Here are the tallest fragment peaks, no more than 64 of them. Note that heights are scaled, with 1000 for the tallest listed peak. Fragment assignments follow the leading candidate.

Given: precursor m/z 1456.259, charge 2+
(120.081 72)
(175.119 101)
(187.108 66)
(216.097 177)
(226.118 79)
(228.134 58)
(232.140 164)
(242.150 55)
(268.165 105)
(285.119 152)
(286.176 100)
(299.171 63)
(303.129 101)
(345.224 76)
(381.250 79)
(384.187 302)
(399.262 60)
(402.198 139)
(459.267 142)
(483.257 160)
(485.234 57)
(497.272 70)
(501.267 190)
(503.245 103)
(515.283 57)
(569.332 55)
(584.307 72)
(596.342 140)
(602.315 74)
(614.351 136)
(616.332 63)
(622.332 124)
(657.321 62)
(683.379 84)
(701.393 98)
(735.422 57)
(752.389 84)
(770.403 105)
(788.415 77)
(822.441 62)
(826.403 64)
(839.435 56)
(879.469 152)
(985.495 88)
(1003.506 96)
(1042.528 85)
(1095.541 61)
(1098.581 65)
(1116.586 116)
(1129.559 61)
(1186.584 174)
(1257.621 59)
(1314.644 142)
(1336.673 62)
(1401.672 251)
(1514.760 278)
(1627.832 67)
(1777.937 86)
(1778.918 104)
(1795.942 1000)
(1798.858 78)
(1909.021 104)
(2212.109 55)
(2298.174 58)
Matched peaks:
| m/z | ion |
|---|---|
| 175.119 | y1 |
| 187.108 | internal SV |
| 216.097 | b2 |
| 228.134 | internal NL |
| 232.140 | y2 |
| 242.150 | internal QI |
| 268.165 | internal SVV-H2O |
| 285.119 | b3-H2O |
| 286.176 | internal SVV |
| 303.129 | b3 |
| 345.224 | y3 |
| 384.187 | b4-H2O |
| 399.262 | internal SVVL |
| 402.198 | b4 |
| 459.267 | y4 |
| 483.257 | b5-H2O |
| 501.267 | b5 |
| 596.342 | b6-H2O |
| 614.351 | b6 |
| 622.332 | y5 |
| 683.379 | b7-H2O |
| 735.422 | y6 |
| 770.403 | b8-H2O |
| 788.415 | b8 |
| 822.441 | y7 |
| 879.469 | y8 |
| 985.495 | b10-H2O |
| 1003.506 | b10 |
| 1042.528 | y9 |
| 1098.581 | b11-H2O |
| 1116.586 | b11 |
| 1129.559 | y10 |
| 1186.584 | y11 |
| 1257.621 | y12 |
| 1314.644 | y13 |
| 1401.672 | y14 |
| 1514.760 | y15 |
| 1627.832 | y16 |
| 1777.937 | y18-H2O |
| 1778.918 | y18-NH3 |
| 1795.942 | y18 |
| 1909.021 | y19 |
| 2298.174 | y23 |
Peptide matches:
1) SQSVVLSSSQIPAILSGAGSYGSLYNLGR [confident, 99%]
Chemical formula: C127H207N35O43
Calculated mass: 2910.5087 Da
Explained intensity: 80%
Bond coverage: 24 of 28
Measured neutral mass: 2910.503 Da

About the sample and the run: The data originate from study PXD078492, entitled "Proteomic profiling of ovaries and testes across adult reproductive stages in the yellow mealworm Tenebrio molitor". The sample comes from Tenebrio molitor. Proteolysis: trypsin. The instrument was Q Exactive HF, and the fragmentation method was HCD.